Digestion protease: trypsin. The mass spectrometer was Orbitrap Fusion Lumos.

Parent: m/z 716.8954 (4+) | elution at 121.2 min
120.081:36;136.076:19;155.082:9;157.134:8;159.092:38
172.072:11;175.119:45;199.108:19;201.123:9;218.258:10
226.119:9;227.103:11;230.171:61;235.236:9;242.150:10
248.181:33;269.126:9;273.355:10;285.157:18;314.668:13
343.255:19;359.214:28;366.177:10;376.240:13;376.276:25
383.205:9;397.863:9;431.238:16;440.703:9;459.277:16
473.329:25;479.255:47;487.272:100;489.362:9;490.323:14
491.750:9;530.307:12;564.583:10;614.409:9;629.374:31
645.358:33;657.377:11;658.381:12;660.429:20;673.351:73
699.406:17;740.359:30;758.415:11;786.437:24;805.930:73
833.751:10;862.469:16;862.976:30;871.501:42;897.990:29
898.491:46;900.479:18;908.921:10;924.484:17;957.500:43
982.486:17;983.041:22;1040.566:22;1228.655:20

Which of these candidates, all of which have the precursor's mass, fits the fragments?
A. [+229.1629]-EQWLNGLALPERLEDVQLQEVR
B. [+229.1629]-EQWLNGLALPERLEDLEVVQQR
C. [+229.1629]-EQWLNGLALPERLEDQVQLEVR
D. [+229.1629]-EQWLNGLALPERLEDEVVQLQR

Answer: B
Series b and y, matched ions: 13 for A, 17 for B, 13 for C and 13 for D.

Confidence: 0.99
Peak annotations:
ion	m/z
imm W	159.092
internal-NG	172.072
y1	175.119
internal-PE-CO	199.108
internal-PE	227.103
whole tag	230.171
internal-GLA	242.150
internal-LNG	285.157
b1	359.214
internal-PER	383.205
y3	431.238
a2	459.277
b2	487.272
y4	530.307
y5	629.374
a3	645.358
b3	673.351
internal-PERLED	740.359
y6	758.415
b4	786.437
y13^2	805.930
y14^2	862.469
y14^2+i	862.976
y7	871.501
y15^2	897.990
y15^2+i	898.491
b5	900.479
b6	957.500
y17^2	983.041
y10	1228.655